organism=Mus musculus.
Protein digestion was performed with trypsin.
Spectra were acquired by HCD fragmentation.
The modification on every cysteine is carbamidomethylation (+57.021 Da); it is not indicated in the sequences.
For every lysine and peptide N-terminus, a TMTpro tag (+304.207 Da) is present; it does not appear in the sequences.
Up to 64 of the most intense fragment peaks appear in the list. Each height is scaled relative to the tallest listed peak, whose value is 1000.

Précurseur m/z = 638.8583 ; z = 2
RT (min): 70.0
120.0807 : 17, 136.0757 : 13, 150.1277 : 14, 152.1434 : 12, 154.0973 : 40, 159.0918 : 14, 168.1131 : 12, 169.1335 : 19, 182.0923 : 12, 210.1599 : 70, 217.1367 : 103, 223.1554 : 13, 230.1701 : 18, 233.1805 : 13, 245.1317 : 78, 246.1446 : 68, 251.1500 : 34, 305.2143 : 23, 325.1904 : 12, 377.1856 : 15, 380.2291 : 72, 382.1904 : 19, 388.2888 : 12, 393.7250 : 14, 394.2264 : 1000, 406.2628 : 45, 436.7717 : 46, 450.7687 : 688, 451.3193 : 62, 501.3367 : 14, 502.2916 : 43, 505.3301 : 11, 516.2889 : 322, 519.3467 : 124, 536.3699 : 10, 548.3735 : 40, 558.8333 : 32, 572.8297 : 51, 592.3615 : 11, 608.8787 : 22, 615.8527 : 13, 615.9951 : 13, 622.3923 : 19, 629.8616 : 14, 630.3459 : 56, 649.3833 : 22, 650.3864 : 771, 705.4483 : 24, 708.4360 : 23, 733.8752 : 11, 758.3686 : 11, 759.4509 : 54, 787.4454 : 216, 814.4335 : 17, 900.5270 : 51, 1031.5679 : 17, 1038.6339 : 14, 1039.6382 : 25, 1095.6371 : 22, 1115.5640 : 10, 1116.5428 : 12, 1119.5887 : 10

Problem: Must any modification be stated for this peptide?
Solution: No.

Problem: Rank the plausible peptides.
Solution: TIMHLMIN
Reliability: 99%

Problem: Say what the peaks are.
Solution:
mz,ion
217.14,IM-CO internal
223.16,HL-CO internal
245.13,IM internal
246.14,y2
251.15,HL internal
305.21,cleaved tag
377.19,y3
382.19,IMH internal
394.23,b4^2
406.26,b1
450.77,b5^2
501.34,b2-H2O
516.29,b6^2
519.35,b2
572.83,b7^2
622.39,a3
630.35,prec-NH3^2
650.39,b3
758.37,y6
759.45,a4
787.45,b4
900.53,b5
1031.57,b6

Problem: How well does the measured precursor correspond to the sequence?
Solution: Calculation gives m/z 638.8575, hence an error of +1.3 ppm.

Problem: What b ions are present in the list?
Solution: b1, b2, b3, b4, b5, b6 and b7.